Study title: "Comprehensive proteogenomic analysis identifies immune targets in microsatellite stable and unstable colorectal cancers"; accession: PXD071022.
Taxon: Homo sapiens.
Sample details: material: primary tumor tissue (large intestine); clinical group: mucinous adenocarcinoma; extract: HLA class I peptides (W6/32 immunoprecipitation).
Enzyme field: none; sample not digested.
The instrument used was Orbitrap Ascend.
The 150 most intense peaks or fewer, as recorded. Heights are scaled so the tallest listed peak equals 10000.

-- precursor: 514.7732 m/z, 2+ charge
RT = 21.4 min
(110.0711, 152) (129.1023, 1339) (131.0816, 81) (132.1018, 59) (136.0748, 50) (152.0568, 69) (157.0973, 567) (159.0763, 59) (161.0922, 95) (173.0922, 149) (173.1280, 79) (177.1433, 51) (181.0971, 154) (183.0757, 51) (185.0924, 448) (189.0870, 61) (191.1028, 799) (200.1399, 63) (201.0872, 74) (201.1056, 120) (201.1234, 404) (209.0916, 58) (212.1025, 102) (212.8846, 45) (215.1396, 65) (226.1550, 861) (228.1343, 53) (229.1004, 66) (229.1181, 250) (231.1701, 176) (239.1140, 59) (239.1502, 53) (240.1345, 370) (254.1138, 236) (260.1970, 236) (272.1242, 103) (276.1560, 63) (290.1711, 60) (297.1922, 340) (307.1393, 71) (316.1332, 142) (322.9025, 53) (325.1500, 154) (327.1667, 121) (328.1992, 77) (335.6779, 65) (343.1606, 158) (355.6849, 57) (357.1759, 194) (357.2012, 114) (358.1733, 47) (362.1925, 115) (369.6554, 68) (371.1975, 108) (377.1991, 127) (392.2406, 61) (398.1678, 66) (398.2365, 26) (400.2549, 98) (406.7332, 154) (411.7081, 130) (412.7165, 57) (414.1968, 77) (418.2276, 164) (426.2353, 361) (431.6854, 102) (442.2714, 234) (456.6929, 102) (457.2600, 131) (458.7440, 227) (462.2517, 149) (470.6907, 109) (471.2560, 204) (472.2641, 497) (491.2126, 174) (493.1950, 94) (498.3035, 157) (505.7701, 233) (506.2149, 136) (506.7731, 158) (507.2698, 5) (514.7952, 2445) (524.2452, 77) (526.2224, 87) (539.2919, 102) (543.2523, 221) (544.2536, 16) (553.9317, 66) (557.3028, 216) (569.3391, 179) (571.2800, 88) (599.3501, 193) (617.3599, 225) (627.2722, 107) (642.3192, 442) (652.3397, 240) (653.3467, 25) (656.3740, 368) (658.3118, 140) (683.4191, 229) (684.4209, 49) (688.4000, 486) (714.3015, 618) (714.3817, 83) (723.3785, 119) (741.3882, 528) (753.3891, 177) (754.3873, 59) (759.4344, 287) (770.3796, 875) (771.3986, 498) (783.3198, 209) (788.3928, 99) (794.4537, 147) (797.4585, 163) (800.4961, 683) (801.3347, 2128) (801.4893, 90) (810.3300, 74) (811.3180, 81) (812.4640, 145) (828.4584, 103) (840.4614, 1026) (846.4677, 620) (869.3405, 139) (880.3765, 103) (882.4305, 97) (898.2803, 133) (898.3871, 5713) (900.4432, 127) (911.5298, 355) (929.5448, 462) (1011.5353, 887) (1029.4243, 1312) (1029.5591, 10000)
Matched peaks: H immonium = 110.0711 | y1 = 132.1018 | b2-18 = 240.1345 | y3 = 276.1560 | y4 = 377.1991 | b8-18^2+ = 411.7081 | prec-18^2+ = 505.7701 | y6 = 571.2800 | b6 = 652.3397 | b6 13C = 653.3467 | y7 = 658.3118 | b7 = 753.3891 | b7 13C = 754.3873 | y8 = 771.3986 | y9-18 = 882.4305 | y9 = 900.4432
Call: KEISGHTSGI [probable, 90%]
Mods: none | Theoretical neutral mass: 1027.5298 Da | Precursor mass error: +2.0 ppm | Share of listed intensity explained: 5% | Bond coverage: 7 of 9 | Protein match: Serine-threonine kinase receptor-associated protein (STRAP, Q9Y3F4) | Protein positions: 137-146 | Species: Homo sapiens | Observed mass: 1027.532 Da | Order taken from the database: G5-H6, S8-G9